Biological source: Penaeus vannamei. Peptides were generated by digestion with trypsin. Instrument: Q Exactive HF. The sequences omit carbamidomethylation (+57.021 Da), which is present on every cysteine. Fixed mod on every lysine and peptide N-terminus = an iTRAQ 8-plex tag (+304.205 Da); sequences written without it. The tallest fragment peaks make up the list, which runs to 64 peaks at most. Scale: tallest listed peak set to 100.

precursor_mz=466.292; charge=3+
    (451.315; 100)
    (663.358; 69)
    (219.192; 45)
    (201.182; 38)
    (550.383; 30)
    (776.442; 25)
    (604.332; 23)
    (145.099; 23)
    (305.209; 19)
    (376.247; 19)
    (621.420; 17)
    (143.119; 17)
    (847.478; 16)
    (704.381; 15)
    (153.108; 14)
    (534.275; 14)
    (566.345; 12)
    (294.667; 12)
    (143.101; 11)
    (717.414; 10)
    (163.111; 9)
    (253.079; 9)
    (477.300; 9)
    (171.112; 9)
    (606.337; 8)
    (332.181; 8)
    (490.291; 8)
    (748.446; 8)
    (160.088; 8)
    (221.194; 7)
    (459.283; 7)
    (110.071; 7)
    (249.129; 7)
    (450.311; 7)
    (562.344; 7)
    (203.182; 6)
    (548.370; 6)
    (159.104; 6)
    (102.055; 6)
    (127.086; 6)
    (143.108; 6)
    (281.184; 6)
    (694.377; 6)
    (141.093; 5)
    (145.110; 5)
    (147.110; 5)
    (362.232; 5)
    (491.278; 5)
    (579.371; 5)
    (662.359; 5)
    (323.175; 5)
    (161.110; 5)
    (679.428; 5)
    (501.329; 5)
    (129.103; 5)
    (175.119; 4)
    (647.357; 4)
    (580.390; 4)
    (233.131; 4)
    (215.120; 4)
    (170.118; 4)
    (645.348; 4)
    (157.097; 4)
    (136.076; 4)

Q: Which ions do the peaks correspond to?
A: 451.315: y1, 550.383: y2, 621.420: y3, 376.247: b1, 477.300: b2, 606.337: b3, 663.358: b4, 776.442: b5, 847.478: b6, 459.283: b2-H2O, 645.348: b4-H2O, 748.446: a5, 102.055: immonium E, 305.209: tag ion

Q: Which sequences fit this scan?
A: ATEGLAVK 99%

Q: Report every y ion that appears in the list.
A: y1, y2 and y3.